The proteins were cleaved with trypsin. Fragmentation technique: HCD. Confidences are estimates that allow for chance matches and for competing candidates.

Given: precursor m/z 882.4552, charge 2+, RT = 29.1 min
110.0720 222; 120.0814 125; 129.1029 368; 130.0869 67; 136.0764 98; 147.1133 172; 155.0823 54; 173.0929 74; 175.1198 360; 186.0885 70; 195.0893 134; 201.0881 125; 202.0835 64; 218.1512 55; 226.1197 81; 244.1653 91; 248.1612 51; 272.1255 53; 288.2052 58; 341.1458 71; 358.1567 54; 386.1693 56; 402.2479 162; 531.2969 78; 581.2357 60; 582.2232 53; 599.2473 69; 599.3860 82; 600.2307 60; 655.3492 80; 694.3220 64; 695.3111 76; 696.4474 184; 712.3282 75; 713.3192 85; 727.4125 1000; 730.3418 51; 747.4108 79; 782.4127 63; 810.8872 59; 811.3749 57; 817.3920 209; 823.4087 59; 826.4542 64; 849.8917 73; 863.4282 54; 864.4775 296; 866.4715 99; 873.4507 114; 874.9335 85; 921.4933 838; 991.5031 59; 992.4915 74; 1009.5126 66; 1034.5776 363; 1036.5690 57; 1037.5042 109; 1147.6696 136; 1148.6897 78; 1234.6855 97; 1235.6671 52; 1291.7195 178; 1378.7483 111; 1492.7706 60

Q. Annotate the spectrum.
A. 175.1198 [y1], 288.2052 [y2], 402.2479 [y3], 531.2969 [y4], 727.4125 [y6], 864.4775 [y7], 921.4933 [y8], 1034.5776 [y9], 1147.6696 [y10], 1234.6855 [y11], 1291.7195 [y12], 1378.7483 [y13], 782.4127 [y15^2], 201.0881 [b2], 272.1255 [b3], 386.1693 [b4], 730.3418 [b8], 1037.5042 [b11], 599.2473 [b7-H2O], 600.2307 [b7-NH3], 712.3282 [b8-H2O], 713.3192 [b8-NH3], 173.0929 [a2], 1009.5126 [a11], 873.4507 [precursor-H2O^2], 186.0885 [internal AN], 195.0893 [internal GH], 202.0835 [internal NS], 110.0720 [Imm-H]

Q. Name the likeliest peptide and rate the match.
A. EAANSGSLIGHPVENIR
Match confidence: secure